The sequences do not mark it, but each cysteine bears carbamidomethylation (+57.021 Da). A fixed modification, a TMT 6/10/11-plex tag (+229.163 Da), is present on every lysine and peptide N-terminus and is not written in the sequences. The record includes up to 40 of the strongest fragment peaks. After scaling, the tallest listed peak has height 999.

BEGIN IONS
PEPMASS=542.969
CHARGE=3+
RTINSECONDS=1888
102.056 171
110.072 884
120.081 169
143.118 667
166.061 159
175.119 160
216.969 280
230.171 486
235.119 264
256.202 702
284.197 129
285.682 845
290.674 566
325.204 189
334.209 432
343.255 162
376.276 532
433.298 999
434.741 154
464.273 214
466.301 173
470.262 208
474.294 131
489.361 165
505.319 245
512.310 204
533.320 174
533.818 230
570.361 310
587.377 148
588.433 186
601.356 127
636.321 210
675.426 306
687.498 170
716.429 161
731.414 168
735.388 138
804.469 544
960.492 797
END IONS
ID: LMLEEDPHGK
Estimated probability: 99%
PTMs: only the fixed ones; Theoretical neutral mass: 1625.8853 Da; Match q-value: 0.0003; Neutral mass: 1625.885 Da
Interpreted peaks: 376.276 = y1 +K | 433.298 = y2 +G | 570.361 = y3 +H | 285.682 = y3²⁺ | 334.209 = y4²⁺ +P | 343.255 = b1 +L | 474.294 = b2 +M | 587.377 = b3 +L | 716.429 = b4 +E | 960.492 = b6 +ED | 235.119 = int(PH) | 102.056 = Imm-E | 110.072 = Imm-H | 230.171 = tag ion

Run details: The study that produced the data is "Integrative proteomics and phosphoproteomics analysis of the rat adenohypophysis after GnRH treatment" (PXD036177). The origin of the sample is Rattus norvegicus. Sample details: material: adenohypophysis; multiplexed conditions: negative control and GnRH (gonadorelin) treated. The peptides result from digestion with trypsin. MS/MS on Q Exactive HF, fragmentation by HCD.